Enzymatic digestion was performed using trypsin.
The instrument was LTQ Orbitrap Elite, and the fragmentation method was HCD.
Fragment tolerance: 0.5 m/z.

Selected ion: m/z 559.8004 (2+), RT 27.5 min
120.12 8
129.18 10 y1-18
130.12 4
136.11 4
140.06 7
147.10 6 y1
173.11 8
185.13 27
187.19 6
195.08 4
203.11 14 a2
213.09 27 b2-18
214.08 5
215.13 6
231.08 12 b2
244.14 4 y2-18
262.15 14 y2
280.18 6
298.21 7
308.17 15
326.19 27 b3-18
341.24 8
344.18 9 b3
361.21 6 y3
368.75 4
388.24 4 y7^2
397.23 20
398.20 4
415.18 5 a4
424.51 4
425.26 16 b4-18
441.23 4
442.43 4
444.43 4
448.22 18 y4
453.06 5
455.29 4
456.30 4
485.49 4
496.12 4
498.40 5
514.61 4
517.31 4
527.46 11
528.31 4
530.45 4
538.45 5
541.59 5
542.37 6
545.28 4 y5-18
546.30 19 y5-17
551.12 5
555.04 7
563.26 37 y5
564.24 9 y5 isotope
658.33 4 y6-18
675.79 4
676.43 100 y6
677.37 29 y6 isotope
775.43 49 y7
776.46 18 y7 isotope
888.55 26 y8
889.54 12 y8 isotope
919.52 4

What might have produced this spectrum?
ETLVLDSVDK, very high

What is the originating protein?
RNA-binding protein (Ccel_1186, B8I043, Ruminiclostridium cellulolyticum), residues 15 to 24.